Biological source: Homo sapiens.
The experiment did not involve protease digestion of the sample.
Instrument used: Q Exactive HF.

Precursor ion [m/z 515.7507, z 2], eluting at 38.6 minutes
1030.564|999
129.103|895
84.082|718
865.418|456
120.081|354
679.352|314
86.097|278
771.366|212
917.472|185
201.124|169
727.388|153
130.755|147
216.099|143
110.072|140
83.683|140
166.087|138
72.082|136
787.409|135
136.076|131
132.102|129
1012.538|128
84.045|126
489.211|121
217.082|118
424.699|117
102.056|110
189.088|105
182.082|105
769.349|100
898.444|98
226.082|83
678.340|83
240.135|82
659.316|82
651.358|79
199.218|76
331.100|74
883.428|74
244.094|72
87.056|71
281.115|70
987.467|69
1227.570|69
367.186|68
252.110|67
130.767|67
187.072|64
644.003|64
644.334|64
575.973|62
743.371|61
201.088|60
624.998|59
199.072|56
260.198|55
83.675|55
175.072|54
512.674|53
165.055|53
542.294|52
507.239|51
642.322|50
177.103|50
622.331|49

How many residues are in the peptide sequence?
Number of residues: 9.

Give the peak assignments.
166.087: y(1) +F, 281.115: y(2) +D, 489.211: y(4) +HA, 659.316: y(6) +AV, 787.409: y(7) +K, 244.094: b(2) +NE, 542.294: b(5) +KAV, 679.352: b(6) +H, 865.418: b(8) +AD, 898.444: y(8)-H2O, 226.082: b(2)-H2O, 367.186: b(7)-NH3++, 424.699: b(8)-NH3++, 87.056: a(1), 216.099: a(2), 651.358: a(6), 507.239: parent-NH3++, 72.082: imm(V), 84.045: imm(E-H2O), 84.082: imm(K-NH3), 102.056: imm(E), 110.072: imm(H), 120.081: imm(F)

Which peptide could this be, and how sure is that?
NEKAVHADF
Conf.: near certain, 99%
Runners-up: none